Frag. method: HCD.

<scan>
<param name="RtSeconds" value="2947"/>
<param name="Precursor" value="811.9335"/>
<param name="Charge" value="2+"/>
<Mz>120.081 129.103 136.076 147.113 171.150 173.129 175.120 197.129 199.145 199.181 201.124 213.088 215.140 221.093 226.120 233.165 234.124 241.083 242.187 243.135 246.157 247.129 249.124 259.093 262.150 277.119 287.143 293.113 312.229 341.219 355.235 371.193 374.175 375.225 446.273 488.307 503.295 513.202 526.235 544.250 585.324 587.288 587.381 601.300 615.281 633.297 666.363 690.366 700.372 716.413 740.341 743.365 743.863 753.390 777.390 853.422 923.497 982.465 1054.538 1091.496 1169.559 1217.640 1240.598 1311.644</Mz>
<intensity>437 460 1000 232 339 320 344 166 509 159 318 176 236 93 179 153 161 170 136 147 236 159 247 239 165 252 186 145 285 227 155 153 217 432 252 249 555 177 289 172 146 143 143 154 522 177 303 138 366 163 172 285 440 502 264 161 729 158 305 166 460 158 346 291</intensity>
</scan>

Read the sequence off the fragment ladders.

The precursor appears at m/z 811.9335 with charge 2+; its neutral mass is 1621.852 Da.

From the C-terminus, the y series, with water plus one proton (19.018) as its origin:
y1 175.120: +156.102 = R
y2 246.157: +71.037 = A
y4 446.273: +200.116 = perhaps L/I + S, or T + V (order unknown)
y5 503.295: +57.022 = G
y6 666.363: +163.068 = Y
y7 753.390: +87.027 = S
y9 923.497: +170.107 = perhaps A + V, or G + L/I (order unknown)
y10 1054.538: +131.041 = M
y11 1169.559: +115.021 = D
y12 1240.598: +71.039 = A
y13 1311.644: +71.046 = A
End of the y ladder to MH+: 311.22 = residues left unassigned

b series (read from the N-terminus; start 1.007, a proton):
b2 199.145: +198.138 = tentatively V + V
b3 312.229: +113.084 = L/I
b 700.372: +388.143 = residues left unassigned

These singly charged ions give only part of the sequence: [198.138]LAADM[170.107]SYG[200.116]AR. L = Leu or Ile.

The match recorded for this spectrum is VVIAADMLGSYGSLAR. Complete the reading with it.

The gap of 198.138 is VV, calculated 198.137.
The gap of 170.107 is LG, calculated 170.106.
The gap of 200.116 is SL, calculated 200.116.
The peptide's calculated mass is 1621.850 Da.

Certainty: 99%
Interpreted peaks:
mz,ion
175.120,y1
246.157,y2
446.273,y4
503.295,y5
666.363,y6
753.390,y7
923.497,y9
1054.538,y10
1169.559,y11
1240.598,y12
1311.644,y13
199.145,b2
312.229,b3
700.372,b7
171.150,a2
355.235,int. VIAA
371.193,int. IAAD
136.076,immonium Y